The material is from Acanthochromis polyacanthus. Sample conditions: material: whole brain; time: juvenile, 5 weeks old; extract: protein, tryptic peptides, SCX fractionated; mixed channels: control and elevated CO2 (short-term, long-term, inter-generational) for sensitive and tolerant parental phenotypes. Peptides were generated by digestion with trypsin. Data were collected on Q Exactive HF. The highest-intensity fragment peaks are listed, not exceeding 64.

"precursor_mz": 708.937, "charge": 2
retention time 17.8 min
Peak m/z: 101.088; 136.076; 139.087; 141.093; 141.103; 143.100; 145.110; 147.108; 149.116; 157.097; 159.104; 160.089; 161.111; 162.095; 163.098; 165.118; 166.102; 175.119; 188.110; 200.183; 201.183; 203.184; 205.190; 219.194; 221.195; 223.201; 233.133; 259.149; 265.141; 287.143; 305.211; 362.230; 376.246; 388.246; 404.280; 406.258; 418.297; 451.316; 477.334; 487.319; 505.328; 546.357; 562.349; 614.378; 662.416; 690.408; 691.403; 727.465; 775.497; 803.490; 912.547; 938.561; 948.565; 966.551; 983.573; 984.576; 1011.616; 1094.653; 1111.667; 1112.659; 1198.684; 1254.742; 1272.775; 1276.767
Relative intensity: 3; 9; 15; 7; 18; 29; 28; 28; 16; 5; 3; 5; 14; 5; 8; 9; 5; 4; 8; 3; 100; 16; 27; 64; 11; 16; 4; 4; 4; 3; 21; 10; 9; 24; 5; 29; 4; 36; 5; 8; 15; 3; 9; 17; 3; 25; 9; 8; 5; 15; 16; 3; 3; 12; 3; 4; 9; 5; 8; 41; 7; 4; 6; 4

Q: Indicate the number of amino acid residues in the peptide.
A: Peptide length = 7 residues.

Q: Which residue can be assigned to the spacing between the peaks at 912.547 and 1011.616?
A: A residue mass of 99.068, that of valine (V), matches the observed gap of 99.069.

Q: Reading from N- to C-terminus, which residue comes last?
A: K, that is, lysine.

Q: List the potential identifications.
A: [iTRAQ8plex]-TVGQLYK[iTRAQ8plex] (prob. 0.99)

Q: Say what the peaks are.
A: 451.316: y1 +K[iTRAQ8plex], 614.378: y2 +Y, 727.465: y3 +L, 912.547: y5 +GQ, 1011.616: y6 +V, 406.258: b1 +[iTRAQ8plex]-T, 505.328: b2 +V, 562.349: b3 +G, 690.408: b4 +Q, 803.490: b5 +L, 966.551: b6 +Y, 487.319: b2-H2O, 477.334: a2, 662.416: a4, 775.497: a5, 938.561: a6, 136.076: immonium Y, 305.211: cleaved tag

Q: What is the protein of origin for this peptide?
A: Myosin, heavy chain 10, non-muscle (A0A3Q1G966), residues 694 to 700; it is shared, with other genes numbering 9.

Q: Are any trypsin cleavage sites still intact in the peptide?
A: Missed sites: 0.

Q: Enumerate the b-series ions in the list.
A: b1, b2, b3, b4, b5 and b6.